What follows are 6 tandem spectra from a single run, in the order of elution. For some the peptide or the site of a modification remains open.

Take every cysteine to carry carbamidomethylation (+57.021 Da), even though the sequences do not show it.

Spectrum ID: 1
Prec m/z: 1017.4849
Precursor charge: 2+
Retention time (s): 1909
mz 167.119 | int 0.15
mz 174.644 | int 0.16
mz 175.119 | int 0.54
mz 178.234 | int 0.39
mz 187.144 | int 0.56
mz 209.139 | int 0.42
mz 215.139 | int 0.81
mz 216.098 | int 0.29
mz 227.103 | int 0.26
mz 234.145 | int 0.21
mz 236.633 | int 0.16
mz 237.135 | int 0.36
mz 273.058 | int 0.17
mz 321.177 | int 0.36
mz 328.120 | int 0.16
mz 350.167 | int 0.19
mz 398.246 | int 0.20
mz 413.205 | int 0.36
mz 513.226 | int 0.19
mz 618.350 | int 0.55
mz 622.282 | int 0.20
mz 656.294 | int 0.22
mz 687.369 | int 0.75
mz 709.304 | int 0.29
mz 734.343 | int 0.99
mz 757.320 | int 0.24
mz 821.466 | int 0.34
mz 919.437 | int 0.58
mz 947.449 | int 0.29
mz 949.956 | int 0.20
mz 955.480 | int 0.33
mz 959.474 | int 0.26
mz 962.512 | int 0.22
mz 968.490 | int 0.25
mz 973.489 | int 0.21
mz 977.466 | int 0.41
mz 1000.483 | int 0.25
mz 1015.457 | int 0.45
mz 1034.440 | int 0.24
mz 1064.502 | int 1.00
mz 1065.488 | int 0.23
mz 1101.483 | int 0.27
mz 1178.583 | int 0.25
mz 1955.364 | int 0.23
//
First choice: TLLSETSSQSSKS[Phospho]PSLSSK (0.85)
Formula: C80H141N22O37P | Calculated mass: 2032.9566 Da | Mass error: -0.6 ppm
Fragment assignments: 215.139 -> b2, 687.369 -> y7-H3PO4, 187.144 -> a2, 618.350 -> y6, 321.177 -> y3, 947.449 -> b9, 968.490 -> p-H3PO4 2+, 1000.483 -> y9, 234.145 -> y2

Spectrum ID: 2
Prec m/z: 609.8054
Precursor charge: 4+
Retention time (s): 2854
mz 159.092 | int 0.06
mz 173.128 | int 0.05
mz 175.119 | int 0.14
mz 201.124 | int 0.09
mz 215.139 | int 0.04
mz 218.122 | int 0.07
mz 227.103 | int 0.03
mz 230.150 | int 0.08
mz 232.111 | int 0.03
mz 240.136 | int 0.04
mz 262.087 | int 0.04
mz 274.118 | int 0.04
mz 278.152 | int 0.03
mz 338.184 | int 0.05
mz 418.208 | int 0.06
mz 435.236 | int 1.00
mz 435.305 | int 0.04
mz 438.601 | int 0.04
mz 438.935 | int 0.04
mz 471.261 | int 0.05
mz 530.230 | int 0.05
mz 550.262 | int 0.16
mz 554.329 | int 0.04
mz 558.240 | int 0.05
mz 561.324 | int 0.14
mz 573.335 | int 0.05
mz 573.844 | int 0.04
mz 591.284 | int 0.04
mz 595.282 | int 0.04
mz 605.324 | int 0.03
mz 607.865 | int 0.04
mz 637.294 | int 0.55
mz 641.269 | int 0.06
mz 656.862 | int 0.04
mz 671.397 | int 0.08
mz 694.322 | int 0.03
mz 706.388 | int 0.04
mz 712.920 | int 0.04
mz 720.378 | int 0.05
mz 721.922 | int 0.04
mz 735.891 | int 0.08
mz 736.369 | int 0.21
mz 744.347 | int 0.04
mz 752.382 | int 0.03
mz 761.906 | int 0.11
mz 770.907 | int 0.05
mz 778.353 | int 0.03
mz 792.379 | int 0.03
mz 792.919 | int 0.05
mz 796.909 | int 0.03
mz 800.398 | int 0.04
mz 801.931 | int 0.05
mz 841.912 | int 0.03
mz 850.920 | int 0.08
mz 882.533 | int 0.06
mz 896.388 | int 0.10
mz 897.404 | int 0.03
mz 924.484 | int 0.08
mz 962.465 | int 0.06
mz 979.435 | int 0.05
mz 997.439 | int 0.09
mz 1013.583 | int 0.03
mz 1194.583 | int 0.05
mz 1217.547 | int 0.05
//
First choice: VTKPNLTKPPS[Phospho]PVTCVSDPYR (0.95)
Formula: C104H171N28O35PS | Calculated mass: 2435.1920 Da | Mass error: +0.2 ppm
Fragment assignments: 435.236 -> y3, 637.294 -> y5, 736.369 -> y6, 550.262 -> y4, 175.119 -> y1, 761.906 -> b14-H2O 2+, 896.388 -> y7, 201.124 -> b2, 997.439 -> y8, 671.397 -> b13-H3PO4 2+, 850.920 -> b15 2+, 230.150 -> int. TK, 218.122 -> y3 2+, 418.208 -> y3-NH3, 882.533 -> b8, 720.378 -> b13 2+, 979.435 -> y8-H2O, 770.907 -> b14 2+, 573.335 -> b11-H3PO4 2+, 801.931 -> b15-H3PO4 2+, 173.128 -> a2, 338.184 -> y2, 721.922 -> b14-H3PO4 2+, 215.139 -> int. LT, 554.329 -> int. PNLTK, 262.087 -> int. TC, 595.282 -> y15 3+, 841.912 -> b15-H2O 2+

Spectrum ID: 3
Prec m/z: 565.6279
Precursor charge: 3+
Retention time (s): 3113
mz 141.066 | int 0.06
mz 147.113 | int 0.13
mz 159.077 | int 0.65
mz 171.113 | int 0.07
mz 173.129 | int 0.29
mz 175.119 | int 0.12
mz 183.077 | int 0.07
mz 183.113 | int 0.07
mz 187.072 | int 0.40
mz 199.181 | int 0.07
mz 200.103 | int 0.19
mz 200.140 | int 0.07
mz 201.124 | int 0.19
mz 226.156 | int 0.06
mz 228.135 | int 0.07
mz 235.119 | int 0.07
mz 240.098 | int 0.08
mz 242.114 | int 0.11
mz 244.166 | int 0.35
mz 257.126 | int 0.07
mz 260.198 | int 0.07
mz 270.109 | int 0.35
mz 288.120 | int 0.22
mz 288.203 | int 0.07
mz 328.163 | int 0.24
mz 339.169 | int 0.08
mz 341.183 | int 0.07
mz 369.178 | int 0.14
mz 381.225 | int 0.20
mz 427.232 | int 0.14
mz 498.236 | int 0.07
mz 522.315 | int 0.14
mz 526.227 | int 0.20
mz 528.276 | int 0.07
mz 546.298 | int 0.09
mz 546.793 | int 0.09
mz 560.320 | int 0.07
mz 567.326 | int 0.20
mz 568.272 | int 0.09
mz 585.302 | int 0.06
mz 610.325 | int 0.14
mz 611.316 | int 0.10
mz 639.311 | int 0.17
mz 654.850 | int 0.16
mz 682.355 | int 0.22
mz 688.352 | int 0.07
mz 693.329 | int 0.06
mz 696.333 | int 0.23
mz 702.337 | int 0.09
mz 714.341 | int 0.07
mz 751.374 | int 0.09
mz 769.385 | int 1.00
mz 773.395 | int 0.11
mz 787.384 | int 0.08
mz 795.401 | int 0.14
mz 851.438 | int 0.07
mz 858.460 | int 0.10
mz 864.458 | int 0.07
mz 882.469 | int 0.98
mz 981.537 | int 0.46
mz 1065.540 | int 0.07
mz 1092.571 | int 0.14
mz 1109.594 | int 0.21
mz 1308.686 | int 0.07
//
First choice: DATVAQQVLSDSVHPK (0.99)
Formula: C72H119N21O26 | Calculated mass: 1693.8635 Da | Mass error: -1.0 ppm
Fragment assignments: 769.385 -> y7, 882.469 -> y8, 159.077 -> a2, 981.537 -> y9, 187.072 -> b2, 244.166 -> y2, 270.109 -> b3-H2O, 173.129 -> int. TV-CO, 328.163 -> int. AQQ, 696.333 -> b7-H2O, 682.355 -> y6, 288.120 -> b3, 1109.594 -> y10, 381.225 -> y3, 567.326 -> y5, 200.103 -> int. AQ, 201.124 -> int. TV, 654.850 -> y12 2+, 369.178 -> b4-H2O, 610.325 -> y11-H2O 2+, 795.401 -> b8-H2O, 427.232 -> int. VAQQ, 1092.571 -> y10-NH3, 147.113 -> y1, 568.272 -> b6-H2O, 751.374 -> y7-H2O, 546.298 -> y10-H2O 2+, 546.793 -> y10-NH3 2+, 183.113 -> int. TV-H2O, 235.119 -> int. HP, 1308.686 -> y12, 864.458 -> y8-H2O, 257.126 -> int. QQ, 228.135 -> int. QV, 714.341 -> b7, 200.140 -> int. QV-CO, 171.113 -> int. VA, 226.156 -> y2-H2O

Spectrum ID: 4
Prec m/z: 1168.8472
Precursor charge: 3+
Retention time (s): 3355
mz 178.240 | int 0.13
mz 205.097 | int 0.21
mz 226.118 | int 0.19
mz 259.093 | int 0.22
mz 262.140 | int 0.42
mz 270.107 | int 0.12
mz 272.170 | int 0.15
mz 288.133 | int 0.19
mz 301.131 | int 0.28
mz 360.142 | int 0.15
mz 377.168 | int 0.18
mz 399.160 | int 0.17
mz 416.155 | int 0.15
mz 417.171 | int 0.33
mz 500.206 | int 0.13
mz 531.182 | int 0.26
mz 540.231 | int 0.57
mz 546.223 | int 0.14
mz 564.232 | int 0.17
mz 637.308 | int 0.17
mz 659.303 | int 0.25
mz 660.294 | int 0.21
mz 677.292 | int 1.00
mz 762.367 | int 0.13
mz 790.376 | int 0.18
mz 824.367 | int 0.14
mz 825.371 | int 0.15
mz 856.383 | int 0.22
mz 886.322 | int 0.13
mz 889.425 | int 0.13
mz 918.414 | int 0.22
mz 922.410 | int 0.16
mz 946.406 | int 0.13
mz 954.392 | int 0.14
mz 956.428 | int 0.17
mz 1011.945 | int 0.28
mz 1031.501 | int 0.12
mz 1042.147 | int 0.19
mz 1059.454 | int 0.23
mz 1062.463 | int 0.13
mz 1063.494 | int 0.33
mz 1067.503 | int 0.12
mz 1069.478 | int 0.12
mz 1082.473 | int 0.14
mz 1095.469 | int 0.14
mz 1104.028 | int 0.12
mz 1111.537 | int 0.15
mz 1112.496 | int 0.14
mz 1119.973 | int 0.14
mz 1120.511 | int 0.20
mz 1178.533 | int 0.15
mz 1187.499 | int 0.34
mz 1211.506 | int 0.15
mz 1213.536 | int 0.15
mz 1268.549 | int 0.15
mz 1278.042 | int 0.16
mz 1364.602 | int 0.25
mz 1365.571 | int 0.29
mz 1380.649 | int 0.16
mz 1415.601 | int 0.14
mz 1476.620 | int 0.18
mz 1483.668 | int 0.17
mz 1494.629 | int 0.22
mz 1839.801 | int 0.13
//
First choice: FGTEELFKDEATDGGGDNKEGEDSSVIHYDDK (0.90)
Formula: C148H218N38O61 | Calculated mass: 3503.5125 Da | Mass error: +2.1 ppm
Fragment assignments: 677.292 -> y5, 540.231 -> y4, 262.140 -> y2, 417.171 -> b4-H2O, 1063.494 -> y9, 301.131 -> int. HY, 531.182 -> int. HYDD, 659.303 -> b6-H2O, 1364.602 -> y12, 259.093 -> int. EE, 205.097 -> b2, 288.133 -> b3-H2O, 377.168 -> y3, 790.376 -> y6, 1476.620 -> y13-NH3, 1483.668 -> b13, 564.232 -> b5, 416.155 -> int. HYD, 825.371 -> b7 13C, 1178.533 -> y10, 360.142 -> y3-NH3, 824.367 -> b7, 546.223 -> b5-H2O, 1062.463 -> b20-NH3 2+, 889.425 -> y7, 1067.503 -> b9

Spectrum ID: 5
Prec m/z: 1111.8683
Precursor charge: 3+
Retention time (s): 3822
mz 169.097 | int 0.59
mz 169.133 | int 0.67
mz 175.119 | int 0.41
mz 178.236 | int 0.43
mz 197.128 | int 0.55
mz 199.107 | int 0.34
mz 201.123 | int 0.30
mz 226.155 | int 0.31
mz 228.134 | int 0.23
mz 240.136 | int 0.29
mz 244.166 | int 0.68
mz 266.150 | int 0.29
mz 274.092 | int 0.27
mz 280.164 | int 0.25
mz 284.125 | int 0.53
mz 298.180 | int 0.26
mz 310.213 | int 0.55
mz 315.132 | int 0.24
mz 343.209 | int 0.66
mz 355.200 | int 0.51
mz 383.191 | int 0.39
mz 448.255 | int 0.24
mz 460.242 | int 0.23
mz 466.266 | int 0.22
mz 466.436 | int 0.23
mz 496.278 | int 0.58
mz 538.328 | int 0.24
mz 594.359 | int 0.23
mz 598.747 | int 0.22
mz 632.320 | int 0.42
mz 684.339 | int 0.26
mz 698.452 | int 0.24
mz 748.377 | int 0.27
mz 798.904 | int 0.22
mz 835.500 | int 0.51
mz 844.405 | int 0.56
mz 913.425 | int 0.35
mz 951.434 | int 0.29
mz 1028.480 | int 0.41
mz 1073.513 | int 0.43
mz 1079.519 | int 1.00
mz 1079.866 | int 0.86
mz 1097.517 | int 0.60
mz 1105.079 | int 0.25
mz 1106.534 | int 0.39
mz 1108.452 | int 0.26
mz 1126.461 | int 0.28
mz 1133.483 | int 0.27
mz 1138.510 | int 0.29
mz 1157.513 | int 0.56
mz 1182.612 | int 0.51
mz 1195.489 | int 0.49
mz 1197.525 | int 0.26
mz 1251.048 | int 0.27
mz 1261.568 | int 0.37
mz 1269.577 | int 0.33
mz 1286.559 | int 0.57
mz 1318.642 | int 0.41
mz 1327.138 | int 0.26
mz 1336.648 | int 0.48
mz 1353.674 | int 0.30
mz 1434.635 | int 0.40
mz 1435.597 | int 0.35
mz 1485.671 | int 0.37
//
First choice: KLETLLHSMEVAQNGVAKEEGTGESAGGS[Phospho]PAR (0.70); else KLETLLHSMEVAQNGVAKEEGTGES[Phospho]AGGSPAR (0.20)
Fragment assignments (top candidate): 343.209 -> y3, 1286.559 -> y14-H3PO4, 1157.513 -> y13-H3PO4, 1182.612 -> b10, 835.500 -> b7, 1028.480 -> y12-H3PO4, 175.119 -> y1, 1485.671 -> y16-H3PO4, 1269.577 -> y26-H3PO4 2+, 1126.461 -> y12, 684.339 -> y8-H3PO4, 1197.525 -> y24-H2O 2+, 1108.452 -> y12-H2O, 698.452 -> b6, 228.134 -> int. GVA

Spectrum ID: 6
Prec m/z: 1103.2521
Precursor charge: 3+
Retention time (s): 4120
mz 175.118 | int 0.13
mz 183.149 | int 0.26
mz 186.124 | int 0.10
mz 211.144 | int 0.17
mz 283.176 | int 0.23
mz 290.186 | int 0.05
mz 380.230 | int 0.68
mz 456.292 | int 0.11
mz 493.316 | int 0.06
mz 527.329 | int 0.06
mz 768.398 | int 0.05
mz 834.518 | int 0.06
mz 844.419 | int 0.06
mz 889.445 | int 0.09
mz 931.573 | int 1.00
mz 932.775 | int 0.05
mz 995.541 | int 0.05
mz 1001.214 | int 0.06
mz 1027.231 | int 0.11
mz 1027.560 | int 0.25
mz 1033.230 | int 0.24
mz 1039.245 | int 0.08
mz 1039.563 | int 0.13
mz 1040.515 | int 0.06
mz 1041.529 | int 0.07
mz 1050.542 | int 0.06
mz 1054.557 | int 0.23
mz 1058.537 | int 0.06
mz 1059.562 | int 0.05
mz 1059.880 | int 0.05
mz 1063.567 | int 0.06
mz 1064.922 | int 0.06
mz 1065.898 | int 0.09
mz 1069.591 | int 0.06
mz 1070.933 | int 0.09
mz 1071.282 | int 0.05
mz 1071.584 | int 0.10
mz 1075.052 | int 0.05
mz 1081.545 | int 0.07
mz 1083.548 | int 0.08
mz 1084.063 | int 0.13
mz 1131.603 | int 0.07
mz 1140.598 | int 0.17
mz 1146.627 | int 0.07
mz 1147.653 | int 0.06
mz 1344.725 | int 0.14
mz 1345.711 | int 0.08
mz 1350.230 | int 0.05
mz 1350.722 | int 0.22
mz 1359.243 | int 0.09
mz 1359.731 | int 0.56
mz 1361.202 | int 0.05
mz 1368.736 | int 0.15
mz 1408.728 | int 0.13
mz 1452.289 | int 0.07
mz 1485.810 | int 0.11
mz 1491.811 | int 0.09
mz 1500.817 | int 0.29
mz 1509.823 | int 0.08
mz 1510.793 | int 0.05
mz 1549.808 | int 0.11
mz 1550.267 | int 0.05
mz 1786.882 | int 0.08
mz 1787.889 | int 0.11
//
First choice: LPPGKPGVGDVSRPFS[Phospho]PPIHSSSPPPIAPLAR (0.35); else LPPGKPGVGDVSRPFSPPIHSSS[Phospho]PPPIAPLAR (0.25); else LPPGKPGVGDVS[Phospho]RPFSPPIHSSSPPPIAPLAR (0.15); else LPPGKPGVGDVSRPFSPPIHS[Phospho]SSPPPIAPLAR (0.10)
Fragment assignments (top candidate): 931.573 -> y9, 380.230 -> int. PPGK, 183.149 -> a2, 283.176 -> int. PGK, 211.144 -> b2, 175.118 -> y1, 1787.889 -> y17-NH3 13C, 456.292 -> y4, 1786.882 -> y17-NH3, 1146.627 -> y22-H3PO4 2+, 527.329 -> y5, 834.518 -> y8, 1058.537 -> b20 2+, 493.316 -> b5, 290.186 -> b3-H2O

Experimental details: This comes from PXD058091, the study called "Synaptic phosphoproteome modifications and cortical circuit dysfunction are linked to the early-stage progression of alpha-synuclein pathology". Sample source (organism): Mus musculus. Sample conditions: strain: C57; material: sensorimotor cortex homogenate; treatment: alpha-synuclein preformed fibrils; time: 3 months post-injection; extract: phosphopeptide enrichment (PolyMAC). Proteins were cut into peptides with trypsin. These are HCD spectra acquired on Orbitrap Fusion Lumos.